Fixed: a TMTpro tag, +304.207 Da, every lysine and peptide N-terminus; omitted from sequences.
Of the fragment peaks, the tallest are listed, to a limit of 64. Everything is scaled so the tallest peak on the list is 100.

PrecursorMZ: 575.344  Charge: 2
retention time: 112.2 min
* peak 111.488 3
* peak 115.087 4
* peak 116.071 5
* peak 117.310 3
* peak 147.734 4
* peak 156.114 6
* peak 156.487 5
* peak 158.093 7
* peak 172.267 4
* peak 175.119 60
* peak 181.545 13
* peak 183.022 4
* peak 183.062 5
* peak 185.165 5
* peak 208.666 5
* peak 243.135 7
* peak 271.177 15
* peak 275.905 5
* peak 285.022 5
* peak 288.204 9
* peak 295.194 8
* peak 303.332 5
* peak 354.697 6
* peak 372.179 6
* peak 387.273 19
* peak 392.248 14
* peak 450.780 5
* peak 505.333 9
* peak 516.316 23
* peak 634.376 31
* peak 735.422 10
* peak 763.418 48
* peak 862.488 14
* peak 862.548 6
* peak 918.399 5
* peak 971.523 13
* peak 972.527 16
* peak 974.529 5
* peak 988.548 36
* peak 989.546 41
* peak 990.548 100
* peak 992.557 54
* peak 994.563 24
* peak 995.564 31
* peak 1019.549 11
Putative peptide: SIEEVLR (prob. 95%) / SLEEVLR (prob. 5%)
Mass alone cannot separate the I and L versions.
Mods: only the fixed ones
Calculated monoisotopic mass: 1148.6726 Da
Bond coverage: 6 of 6
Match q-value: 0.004
Ions assigned, taking the likeliest candidate: 175.119 (y1), 288.204 (y2), 387.273 (y3), 516.316 (y4), 392.248 (b1), 505.333 (b2), 634.376 (b3), 763.418 (b4), 862.488 (b5), 158.093 (y1-NH3), 271.177 (y2-NH3), 735.422 (a4), 372.179 (int IEE)

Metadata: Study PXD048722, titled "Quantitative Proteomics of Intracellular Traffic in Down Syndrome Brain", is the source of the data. The sample material stems from Mus musculus. Experimental condition: strain: Ts65Dn x B6C3F1 offspring; material: cerebral cortex synaptic fraction; extract: Triton-insoluble synaptic fraction. Peptides were generated by digestion with trypsin. Source instrument: Orbitrap Fusion.